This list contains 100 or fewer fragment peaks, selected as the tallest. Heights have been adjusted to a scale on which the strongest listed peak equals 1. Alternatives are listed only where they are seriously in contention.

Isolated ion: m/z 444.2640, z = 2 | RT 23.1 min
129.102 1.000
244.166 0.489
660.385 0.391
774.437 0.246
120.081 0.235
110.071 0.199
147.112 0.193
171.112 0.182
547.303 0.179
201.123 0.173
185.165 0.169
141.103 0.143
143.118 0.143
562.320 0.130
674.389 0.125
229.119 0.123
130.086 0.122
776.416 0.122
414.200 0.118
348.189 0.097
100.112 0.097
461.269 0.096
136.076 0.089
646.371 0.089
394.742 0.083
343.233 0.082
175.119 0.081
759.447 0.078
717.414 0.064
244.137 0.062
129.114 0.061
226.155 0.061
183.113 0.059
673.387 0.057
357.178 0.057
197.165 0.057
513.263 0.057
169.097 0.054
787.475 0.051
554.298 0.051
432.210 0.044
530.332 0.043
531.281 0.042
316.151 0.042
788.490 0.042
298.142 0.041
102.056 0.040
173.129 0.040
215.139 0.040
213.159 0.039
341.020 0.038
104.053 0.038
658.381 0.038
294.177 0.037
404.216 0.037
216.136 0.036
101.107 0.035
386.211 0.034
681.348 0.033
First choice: IGSSSLVPK
Confidence in the match: 99%
Elemental formula: C39H70N10O13; Calculated mass: 886.5124 Da; Error: +1.2 ppm; Intensity explained: 42%; Bond coverage: 6 of 8; Order taken from the database: none
Annotation: 129.102 y1-H2O+, 244.166 y2+, 774.437 y8+, 147.112 y1+, 171.112 b2+, 143.118 a2+, 130.086 y1-NH3+, 414.200 b5-H2O+, 343.233 y3+, 717.414 y7+, 226.155 y2-H2O+, 432.210 b5+, 404.216 a5+, 101.107 Imm-K
Further peaks fit a co-eluting peptide: IDVTLNSK [z=2] - 229.119 b2+, 348.189 y3+, 461.269 y4+, 562.320 y5+, 776.416 y7+

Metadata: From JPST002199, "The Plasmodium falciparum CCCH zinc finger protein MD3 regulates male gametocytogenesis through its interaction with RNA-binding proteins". Recorded for this sample: organism: Plasmodium falciparum. The digesting enzyme was trypsin. Fragmentation type: HCD.